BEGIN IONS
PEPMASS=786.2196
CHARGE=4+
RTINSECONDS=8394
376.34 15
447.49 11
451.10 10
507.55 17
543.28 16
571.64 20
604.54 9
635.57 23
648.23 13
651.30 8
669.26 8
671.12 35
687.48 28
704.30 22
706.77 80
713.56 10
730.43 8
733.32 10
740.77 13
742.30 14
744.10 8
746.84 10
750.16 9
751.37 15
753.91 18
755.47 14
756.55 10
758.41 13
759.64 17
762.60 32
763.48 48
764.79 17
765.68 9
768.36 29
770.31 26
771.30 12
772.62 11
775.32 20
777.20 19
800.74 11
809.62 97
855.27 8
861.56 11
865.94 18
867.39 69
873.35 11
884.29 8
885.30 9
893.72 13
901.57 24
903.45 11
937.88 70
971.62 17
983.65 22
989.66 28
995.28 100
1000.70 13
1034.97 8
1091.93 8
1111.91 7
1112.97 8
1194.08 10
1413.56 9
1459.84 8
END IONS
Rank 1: (tmt)-TPDK(tmt)LQQAALPLLSNAEC(cam)K(tmt)K(tmt) (confidence 99%)
Elemental formula: C128[13C]16H245N31[15N]4O39S
Calculated monoisotopic mass: 3140.8403 Da
Mass error: +2.9 ppm
Share of listed intensity explained: 45%
Bonds covered: 13 of 19
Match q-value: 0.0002
Precursor neutral mass: 3140.849 Da
Residues whose order the peaks leave open: P2-D3, P11-S14, N15-E17
Fragment matches:
- 376.34: y1
- 447.49: y3(2+)
- 451.10: b4(2+)
- 507.55: b5(2+)
- 543.28: b3
- 571.64: b6(2+)
- 604.54: y6(2+)
- 635.57: b7(2+)
- 671.12: b8(2+)
- 706.77: b9(2+)
- 733.32: y2
- 753.91: b10-H2O(2+)
- 762.60: b10(2+)
- 809.62: y10(2+)
- 865.94: y11(2+)
- 867.39: y17(3+)
- 893.72: y3
- 901.57: y12(2+)
- 937.88: y19(3+)

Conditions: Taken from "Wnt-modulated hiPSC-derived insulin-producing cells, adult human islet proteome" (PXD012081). Source organism: Homo sapiens. Recorded for this sample: run type: fraction series; material: hiPSC-derived pancreatic endocrine cells and adult pancreatic islets (mixed in TMT pool); extract: basic pH reversed-phase peptide fraction. Peptides were generated by digestion with trypsin. Measured on Orbitrap Fusion (CID). Fragments were measured at unit resolution, so match them within 0.5 m/z.